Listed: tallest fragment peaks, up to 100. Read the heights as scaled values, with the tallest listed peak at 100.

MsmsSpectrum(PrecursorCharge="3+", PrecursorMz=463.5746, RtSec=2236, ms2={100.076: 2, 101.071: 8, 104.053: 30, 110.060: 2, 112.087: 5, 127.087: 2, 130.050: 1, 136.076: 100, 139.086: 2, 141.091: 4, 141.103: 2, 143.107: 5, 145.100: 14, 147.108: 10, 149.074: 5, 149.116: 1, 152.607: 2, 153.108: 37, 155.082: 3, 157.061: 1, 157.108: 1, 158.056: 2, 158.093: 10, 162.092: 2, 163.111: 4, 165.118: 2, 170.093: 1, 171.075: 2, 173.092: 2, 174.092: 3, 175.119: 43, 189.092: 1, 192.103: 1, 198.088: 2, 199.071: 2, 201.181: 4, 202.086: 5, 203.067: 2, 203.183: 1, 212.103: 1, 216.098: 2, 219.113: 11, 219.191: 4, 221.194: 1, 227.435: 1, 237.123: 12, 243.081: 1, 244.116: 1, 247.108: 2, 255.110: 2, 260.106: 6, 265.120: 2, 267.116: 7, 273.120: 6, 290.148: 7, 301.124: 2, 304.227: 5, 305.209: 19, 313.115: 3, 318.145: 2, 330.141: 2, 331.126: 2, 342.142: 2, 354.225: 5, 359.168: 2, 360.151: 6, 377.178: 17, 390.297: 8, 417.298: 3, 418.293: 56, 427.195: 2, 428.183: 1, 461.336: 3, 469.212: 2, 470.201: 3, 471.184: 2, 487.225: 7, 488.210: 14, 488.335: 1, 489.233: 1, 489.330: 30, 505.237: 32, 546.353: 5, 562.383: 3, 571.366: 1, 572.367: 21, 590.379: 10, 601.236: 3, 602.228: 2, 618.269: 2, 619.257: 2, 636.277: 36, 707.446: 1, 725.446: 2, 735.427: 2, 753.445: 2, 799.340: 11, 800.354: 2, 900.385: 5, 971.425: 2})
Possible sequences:
- [iTRAQ8plex]-IATYMQSDR, probability 99%
Elemental formula: C52[13C]7H97N16[15N]O19S; Mass error: -3.8 ppm; Matched intensity: 71%; Bonds covered: 8 of 8; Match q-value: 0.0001; Precursor neutral mass: 1387.702 Da
Peak assignments: 175.119 is y1, 290.148 is y2, 377.178 is y3, 189.092 is y3++, 505.237 is y4, 636.277 is y5, 799.340 is y6, 267.116 is y6+++, 900.385 is y7, 971.425 is y8, 418.293 is b1, 489.330 is b2, 590.379 is b3, 753.445 is b4, 157.108 is y1-H2O, 158.093 is y1-NH3, 273.120 is y2-NH3, 359.168 is y3-H2O, 360.151 is y3-NH3, 487.225 is y4-H2O, 488.210 is y4-NH3, 244.116 is y4-H2O++, 618.269 is y5-H2O, 572.367 is b3-H2O, 735.427 is b4-H2O, 390.297 is a1, 461.336 is a2, 562.383 is a3, 725.446 is a4, 155.082 is internal AT-H2O, 173.092 is internal AT, 198.088 is internal QS-H2O, 203.067 is internal SD, 216.098 is internal QS, 237.123 is internal TY-CO, 247.108 is internal TY-H2O, 260.106 is internal MQ, 265.120 is internal TY, 313.115 is internal QSD-H2O, 331.126 is internal QSD, 101.071 is immonium Q, 104.053 is immonium M, 112.087 is immonium R-NH3, 136.076 is immonium Y

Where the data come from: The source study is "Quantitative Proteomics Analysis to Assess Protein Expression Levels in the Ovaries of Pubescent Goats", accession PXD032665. The biological material was derived from Capra hircus. Conditions of this sample: strain: Anhui white goat; material: ovary; itraq mix: prepubertal and pubertal ovaries. For digestion, trypsin was used. Analysis was carried out on Q Exactive HF.